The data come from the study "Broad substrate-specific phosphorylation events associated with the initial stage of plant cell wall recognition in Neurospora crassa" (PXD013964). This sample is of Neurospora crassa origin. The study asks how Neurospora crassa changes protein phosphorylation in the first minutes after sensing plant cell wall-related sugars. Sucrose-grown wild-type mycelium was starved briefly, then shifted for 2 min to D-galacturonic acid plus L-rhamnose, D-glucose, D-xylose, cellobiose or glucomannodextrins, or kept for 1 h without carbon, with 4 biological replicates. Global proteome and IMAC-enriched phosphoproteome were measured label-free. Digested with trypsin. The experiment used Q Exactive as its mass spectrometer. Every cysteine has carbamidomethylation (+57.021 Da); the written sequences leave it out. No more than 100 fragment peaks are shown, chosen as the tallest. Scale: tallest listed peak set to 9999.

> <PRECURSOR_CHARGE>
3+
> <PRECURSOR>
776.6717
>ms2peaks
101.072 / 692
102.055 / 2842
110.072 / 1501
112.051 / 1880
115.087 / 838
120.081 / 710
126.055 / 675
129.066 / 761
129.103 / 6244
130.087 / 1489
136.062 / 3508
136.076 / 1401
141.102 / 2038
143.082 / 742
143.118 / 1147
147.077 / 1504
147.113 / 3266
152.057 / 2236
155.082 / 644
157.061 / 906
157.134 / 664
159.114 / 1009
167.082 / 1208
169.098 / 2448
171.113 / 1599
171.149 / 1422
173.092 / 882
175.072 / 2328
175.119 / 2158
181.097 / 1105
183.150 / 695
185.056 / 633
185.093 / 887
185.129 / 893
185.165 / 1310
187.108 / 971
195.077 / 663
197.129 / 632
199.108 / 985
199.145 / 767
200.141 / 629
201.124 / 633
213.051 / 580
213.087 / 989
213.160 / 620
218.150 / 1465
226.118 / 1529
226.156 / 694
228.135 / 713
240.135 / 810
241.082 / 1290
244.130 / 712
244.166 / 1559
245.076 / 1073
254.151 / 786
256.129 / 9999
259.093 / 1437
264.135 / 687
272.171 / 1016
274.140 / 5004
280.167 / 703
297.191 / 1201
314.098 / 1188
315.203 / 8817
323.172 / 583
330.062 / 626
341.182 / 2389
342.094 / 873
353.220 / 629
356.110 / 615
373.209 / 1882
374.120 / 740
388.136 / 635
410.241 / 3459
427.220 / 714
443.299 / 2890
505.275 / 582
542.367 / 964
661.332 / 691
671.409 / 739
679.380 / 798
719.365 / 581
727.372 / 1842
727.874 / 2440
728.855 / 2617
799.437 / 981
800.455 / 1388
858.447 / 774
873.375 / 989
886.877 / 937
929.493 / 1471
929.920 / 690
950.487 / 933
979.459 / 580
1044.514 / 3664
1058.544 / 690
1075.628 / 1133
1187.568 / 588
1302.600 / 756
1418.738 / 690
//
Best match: SSVVIS(ph)DEEDEEEEEVKPAK 99%
Modifications: phosphorylation on S6; Elemental formula: C93H151N22O45P; Monoisotopic mass: 2326.9941 Da; Error: -0.4 ppm; Share of listed intensity explained: 40%; Backbone bonds with an ion: 13 of 19; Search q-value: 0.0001; Observed mass: 2326.993 Da
Annotation:
- 102.055: imm(E)
- 129.103: y1-H2O
- 130.087: y1-NH3
- 147.077: a2
- 147.113: y1
- 157.061: b2-H2O
- 175.072: b2
- 200.141: y2-H2O
- 201.124: y2-NH3
- 218.150: y2
- 256.129: b3-H2O
- 274.140: b3
- 297.191: y3-H2O
- 315.203: y3
- 356.110: int. DEE-H2O
- 373.209: b4
- 374.120: int. DEE
- 388.136: int. EEE
- 443.299: y4
- 542.367: y5
- 671.409: y6
- 800.455: y7
- 929.493: y8
- 1058.544: y9
- 1302.600: y11